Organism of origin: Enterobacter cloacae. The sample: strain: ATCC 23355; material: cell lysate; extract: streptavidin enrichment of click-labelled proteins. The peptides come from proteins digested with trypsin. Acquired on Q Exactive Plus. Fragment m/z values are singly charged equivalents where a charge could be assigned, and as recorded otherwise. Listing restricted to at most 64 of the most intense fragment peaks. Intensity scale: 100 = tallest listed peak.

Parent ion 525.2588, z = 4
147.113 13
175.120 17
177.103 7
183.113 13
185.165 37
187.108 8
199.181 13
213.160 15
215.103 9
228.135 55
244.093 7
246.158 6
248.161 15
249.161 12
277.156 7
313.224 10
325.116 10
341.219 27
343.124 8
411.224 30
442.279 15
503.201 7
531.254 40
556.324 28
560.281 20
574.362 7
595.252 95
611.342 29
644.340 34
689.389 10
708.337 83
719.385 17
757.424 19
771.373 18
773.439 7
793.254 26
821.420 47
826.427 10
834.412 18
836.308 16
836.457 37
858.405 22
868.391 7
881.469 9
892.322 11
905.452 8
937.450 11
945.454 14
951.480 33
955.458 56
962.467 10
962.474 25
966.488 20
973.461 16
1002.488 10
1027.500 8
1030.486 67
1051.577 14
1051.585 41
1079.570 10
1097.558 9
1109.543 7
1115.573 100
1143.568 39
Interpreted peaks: 147.113 y1 +K | 248.161 y2 +T | 411.224 y3 +Y | 611.342 y5 +SI | 771.373 y6 +C(+57.02) | 858.405 y7 +S | 955.458 y8 +P | 826.427 b8 | 973.461 b9 +M(+15.99) | 1030.486 b10 +G | 1143.568 b11 +I | 937.450 y8-H2O | 966.488 b10-CH4SO | 1079.570 b11-CH4SO | 1002.488 a10 | 1115.573 a11
Best candidate: KISVM(+15.99)GHGM(+15.99)GIPSC(+57.02)SIYTK
Conf.: confident, 98%
Alternative assignments: none
Modifications: oxidation on M5, oxidation on M9 and carbamidomethylation on C14
Calculated monoisotopic mass: 2097.0057 Da
Precursor error: +0.2 ppm
Intensity explained: 32%
Backbone bonds with an ion: 10 of 18
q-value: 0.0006
Species: Enterobacter cloacae
Observed mass: 2097.006 Da
Order taken from the database: K1-G8, S15-I16